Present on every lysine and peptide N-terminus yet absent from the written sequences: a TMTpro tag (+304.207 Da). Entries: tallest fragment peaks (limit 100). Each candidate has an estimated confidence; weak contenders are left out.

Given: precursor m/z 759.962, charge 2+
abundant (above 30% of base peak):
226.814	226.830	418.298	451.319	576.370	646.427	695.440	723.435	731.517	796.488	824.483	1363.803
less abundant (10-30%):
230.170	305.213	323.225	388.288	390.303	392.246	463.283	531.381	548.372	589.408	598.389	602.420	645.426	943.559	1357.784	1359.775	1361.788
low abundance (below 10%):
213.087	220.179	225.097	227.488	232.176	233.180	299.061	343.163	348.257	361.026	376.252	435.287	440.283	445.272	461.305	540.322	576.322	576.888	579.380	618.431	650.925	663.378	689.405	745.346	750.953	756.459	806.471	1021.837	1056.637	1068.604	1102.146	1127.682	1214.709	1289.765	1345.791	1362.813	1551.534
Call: SALFTPFK [0.99]
Modified residues: only the fixed ones; Monoisotopic mass: 1517.9103 Da; Matched intensity: 45%; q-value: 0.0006; Observed mass: 1517.909 Da; Residues the ladder does not order: none
Ion assignments: 695.440 = y3, 451.319 = y1, 576.370 = b3, 824.483 = b5, 796.488 = y4, 723.435 = b4, 463.283 = b2, 392.246 = b1, 305.213 = tag ion, 943.559 = y5, 598.389 = y2, 548.372 = a3, 806.471 = b5-H2O, 750.953 = precursor-H2O++, 1127.682 = y7, 435.287 = a2, 1068.604 = b7, 445.272 = b2-H2O, 1056.637 = y6

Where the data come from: Digestion: trypsin. Which instrument? Orbitrap Fusion Lumos.